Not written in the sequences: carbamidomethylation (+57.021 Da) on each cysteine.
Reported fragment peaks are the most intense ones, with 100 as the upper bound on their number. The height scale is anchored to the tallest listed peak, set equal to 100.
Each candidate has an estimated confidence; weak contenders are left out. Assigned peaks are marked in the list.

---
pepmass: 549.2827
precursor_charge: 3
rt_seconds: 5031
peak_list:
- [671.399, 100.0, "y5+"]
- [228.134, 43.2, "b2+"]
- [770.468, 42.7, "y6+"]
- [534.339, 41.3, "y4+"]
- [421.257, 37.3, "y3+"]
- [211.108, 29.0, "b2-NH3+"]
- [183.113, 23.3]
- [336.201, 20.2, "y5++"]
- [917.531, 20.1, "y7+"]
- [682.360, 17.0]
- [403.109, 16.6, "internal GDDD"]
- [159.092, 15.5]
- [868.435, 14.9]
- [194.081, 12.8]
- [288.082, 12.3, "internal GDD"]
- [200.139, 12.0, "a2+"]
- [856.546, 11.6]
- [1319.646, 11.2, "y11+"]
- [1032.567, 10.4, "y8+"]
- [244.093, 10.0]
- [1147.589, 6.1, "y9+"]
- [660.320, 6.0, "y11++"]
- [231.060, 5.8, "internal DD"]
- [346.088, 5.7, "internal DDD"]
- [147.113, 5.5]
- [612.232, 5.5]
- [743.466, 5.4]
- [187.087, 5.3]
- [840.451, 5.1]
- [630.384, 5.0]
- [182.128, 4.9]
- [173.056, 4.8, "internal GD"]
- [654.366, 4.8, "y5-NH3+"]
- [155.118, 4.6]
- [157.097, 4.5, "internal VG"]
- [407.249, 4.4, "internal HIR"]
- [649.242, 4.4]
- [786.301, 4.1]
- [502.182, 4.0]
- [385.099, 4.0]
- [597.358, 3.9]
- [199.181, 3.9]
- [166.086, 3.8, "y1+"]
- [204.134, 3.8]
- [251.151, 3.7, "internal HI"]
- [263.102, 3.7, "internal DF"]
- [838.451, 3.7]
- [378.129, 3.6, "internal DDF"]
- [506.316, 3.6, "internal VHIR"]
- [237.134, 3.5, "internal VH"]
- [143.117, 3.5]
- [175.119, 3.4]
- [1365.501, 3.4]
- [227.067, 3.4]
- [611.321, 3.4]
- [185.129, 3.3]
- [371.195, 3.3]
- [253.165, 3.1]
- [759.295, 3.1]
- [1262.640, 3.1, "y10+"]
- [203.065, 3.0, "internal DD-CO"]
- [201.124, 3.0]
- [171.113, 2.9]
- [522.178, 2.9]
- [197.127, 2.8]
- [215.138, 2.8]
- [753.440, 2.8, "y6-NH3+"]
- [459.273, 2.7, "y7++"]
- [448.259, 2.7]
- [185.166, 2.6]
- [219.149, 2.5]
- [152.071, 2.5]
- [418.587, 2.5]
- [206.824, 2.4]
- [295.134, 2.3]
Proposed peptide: VQVGDDDFVHIRVF
Reliability: near certain
PTMs: none
Calculated mass: 1644.8260 Da
Precursor error: +0.2 ppm
Bond coverage: 11 of 13
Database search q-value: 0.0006
Cleavage: one end was not made by the enzyme
Residues the ladder does not order: V1-Q2, R12-V13

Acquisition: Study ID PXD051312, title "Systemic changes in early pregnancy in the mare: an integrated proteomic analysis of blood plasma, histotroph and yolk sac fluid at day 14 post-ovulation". Organism: Equus caballus. Proteolysis: trypsin. The method of fragmentation was HCD.